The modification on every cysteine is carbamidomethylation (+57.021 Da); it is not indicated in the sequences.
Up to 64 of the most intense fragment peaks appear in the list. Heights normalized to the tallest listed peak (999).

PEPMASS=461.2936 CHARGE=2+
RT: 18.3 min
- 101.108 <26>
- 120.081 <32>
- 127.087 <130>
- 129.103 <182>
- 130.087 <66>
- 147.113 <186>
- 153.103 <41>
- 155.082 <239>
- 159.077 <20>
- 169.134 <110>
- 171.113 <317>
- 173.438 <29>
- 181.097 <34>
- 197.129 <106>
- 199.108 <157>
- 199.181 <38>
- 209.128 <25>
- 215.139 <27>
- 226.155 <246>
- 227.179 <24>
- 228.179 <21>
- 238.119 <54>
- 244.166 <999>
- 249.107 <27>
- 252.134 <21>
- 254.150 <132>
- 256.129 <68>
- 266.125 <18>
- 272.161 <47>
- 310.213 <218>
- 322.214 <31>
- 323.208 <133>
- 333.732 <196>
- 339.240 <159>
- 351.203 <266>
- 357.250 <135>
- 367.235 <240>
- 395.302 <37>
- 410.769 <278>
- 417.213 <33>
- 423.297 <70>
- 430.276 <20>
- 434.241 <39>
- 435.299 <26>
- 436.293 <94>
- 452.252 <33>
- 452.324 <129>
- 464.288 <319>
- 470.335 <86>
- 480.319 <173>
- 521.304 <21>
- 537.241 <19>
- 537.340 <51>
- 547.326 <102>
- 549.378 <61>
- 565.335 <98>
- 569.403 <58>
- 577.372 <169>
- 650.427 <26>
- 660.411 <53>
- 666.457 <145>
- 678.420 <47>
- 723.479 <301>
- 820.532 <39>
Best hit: TPGPVIIPK
ID confidence: 0.99
Modified residues: none; Formula: C44H76N10O11; Precursor mass error: +3.4 ppm; Bonds covered: 8 of 8; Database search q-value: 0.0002; Observed mass: 920.573 Da
Assignments: 101.108 = immonium K, 127.087 = int PG-CO, 129.103 = y1-H2O, 130.087 = y1-NH3, 147.113 = y1, 155.082 = int PG, 169.134 = int PV-CO, 171.113 = a2, 181.097 = b2-H2O, 197.129 = int PV, 199.108 = b2, 226.155 = y2-H2O, 238.119 = b3-H2O, 244.166 = y2, 252.134 = int PGP, 254.150 = int GPV, 256.129 = b3, 310.213 = int PVI, 333.732 = y6^2, 339.240 = y3-H2O, 351.203 = int PGPV, 357.250 = y3, 367.235 = int GPVI, 410.769 = y8^2, 423.297 = int PVII, 434.241 = b5-H2O, 452.252 = b5, 452.324 = y4-H2O, 464.288 = int PGPVI, 470.335 = y4, 537.340 = a6, 547.326 = b6-H2O, 565.335 = b6, 569.403 = y5, 577.372 = int PGPVII, 650.427 = a7, 660.411 = b7-H2O, 666.457 = y6, 678.420 = b7, 723.479 = y7, 820.532 = y8

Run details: The sample was prepared from Arabidopsis thaliana. RNA polymerase V was affinity purified from an Arabidopsis thaliana T87 cell line stably expressing FLAG-tagged NRPE1 and analysed by LC-MS/MS to confirm its subunit composition, supporting a cryo-EM structure of the Pol V elongation complex bound to KTF1. A single run was acquired. The sample: strain: T87 cell line; material: cultured cells; genotype: stably expressing 3xFLAG-10xHis-NRPE1 and GFP; extract: anti-FLAG affinity purified Pol V complex; medium: JPL3 medium. Digestion was done with trypsin. Note that the data were acquired on Q Exactive with HCD fragmentation.